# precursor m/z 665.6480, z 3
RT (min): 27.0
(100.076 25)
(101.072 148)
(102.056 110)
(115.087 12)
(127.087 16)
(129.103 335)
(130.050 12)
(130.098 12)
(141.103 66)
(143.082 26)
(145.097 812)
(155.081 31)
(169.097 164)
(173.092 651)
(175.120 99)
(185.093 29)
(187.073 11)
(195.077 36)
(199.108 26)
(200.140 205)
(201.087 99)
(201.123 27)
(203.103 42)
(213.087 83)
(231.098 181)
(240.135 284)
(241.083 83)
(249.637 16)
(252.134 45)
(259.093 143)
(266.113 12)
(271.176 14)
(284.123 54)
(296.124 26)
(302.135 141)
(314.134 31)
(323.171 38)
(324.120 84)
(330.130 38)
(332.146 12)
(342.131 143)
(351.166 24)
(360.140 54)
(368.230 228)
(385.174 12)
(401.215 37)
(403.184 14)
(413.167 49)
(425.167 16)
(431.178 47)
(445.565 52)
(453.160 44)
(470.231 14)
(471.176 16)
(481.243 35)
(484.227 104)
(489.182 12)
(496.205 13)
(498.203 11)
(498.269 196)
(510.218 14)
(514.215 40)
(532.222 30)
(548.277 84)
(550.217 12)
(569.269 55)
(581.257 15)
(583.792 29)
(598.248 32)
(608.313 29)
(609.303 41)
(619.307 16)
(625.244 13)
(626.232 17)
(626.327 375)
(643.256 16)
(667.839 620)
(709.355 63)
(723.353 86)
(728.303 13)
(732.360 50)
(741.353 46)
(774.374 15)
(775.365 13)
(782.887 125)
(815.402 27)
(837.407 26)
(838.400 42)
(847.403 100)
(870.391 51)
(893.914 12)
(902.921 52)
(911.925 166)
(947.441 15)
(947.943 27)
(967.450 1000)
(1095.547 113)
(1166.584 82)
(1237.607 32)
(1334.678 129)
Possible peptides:
* TAEETEPAAKPEDQPPER (0.99)
PTMs: none
Chemical formula: C83H131N23O34
Monoisotopic mass: 1993.9229 Da
Mass error: -0.4 ppm
Matched intensity: 87%
Cleavages seen: 16 of 17
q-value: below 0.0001
Fragment ions: 101.072 is Q immonium | 102.056 is E immonium | 115.087 is internal AA-CO | 141.103 is internal PA-CO | 143.082 is internal AA | 145.097 is a2 | 155.081 is b2-H2O | 169.097 is internal PA | 173.092 is b2 | 175.120 is y1 | 200.140 is internal AK | 201.087 is internal AE | 203.103 is internal ET-CO | 213.087 is internal ET-H2O | 231.098 is internal ET | 240.135 is internal PAA | 241.083 is internal EE-H2O | 249.637 is y4^2 | 259.093 is internal EE | 271.176 is internal AAK | 284.123 is b3-H2O | 302.135 is b3 | 323.171 is internal QPP | 324.120 is internal PED-H2O | 330.130 is internal AEE | 342.131 is internal PED | 360.140 is internal EET | 368.230 is internal PAAK | 401.215 is y3 | 403.184 is a4 | 413.167 is b4-H2O | 431.178 is b4 | 481.243 is y4-NH3 | 484.227 is y8^2 | 489.182 is internal EETE | 498.269 is y4 | 514.215 is b5-H2O | 532.222 is b5 | 548.277 is y9^2 | 583.792 is y10^2 | 608.313 is y5-H2O | 609.303 is y5-NH3 | 619.307 is y11^2 | 626.327 is y5 | 643.256 is b6-H2O | 667.839 is y12^2 | 723.353 is y6-H2O | 732.360 is y13^2 | 741.353 is y6 | 774.374 is y14-NH3^2 | 782.887 is y14^2 | 838.400 is y15-H2O^2 | 847.403 is y15^2 | 870.391 is y7 | 902.921 is y16-H2O^2 | 911.925 is y16^2 | 947.441 is y17^2 | 947.943 is y17^2+i | 967.450 is y8 | 1095.547 is y9 | 1166.584 is y10 | 1237.607 is y11 | 1334.678 is y12

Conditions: The sample was prepared from Drosophila melanogaster. The peptides result from digestion with trypsin. Acquisition details: instrument Q Exactive, fragmentation HCD.